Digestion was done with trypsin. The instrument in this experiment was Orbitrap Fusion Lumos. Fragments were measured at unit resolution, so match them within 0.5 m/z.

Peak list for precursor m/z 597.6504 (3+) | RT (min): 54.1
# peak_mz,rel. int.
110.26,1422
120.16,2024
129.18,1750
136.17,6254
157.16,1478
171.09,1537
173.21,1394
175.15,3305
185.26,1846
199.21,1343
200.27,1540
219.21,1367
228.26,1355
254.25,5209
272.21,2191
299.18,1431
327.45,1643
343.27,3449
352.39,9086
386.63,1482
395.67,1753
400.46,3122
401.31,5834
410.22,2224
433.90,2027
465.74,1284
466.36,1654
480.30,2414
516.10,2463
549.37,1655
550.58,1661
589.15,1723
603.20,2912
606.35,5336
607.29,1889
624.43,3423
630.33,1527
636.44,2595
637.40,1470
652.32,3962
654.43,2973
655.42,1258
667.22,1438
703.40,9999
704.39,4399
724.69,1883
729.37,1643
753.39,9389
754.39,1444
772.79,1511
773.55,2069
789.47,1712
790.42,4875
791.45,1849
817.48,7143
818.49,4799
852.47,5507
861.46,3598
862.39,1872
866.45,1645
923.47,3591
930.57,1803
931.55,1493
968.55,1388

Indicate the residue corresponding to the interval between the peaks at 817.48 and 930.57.
The gap is 113.09, which matches leucine or isoleucine (L/I), residue mass 113.08.

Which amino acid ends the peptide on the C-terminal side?
R, arginine.

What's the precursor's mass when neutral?
Using (m/z − 1.00728) × 3, the mass is 1789.929 Da.

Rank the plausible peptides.
TRPVISYLASPGGTSER
Chance of being right: 0.99

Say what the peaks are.
175.15 is y(1), 606.35 is y(6), 703.40 is y(7), 352.39 is y(7)++, 790.42 is y(8), 395.67 is y(8)++, 861.46 is y(9), 654.43 is b(6), 817.48 is b(7), 930.57 is b(8), 465.74 is b(8)++, 157.16 is y(1)-H2O, 636.44 is b(6)-H2O, 789.47 is a(7), 549.37 is y(5) or b(5)-H2O, 136.17 is imm Y, 607.29 is y(6) isotope, 655.42 is b(6) isotope, 704.39 is y(7) isotope, 791.45 is y(8) isotope, 818.49 is b(7) isotope, 862.39 is y(9) isotope

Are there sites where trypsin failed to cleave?
Count: 0.

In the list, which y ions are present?
y1, y6, y7, y8 and y9.

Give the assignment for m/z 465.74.
m/z 465.74: b(8)++, the first 8 residues (TRPVISYL), charge 2+.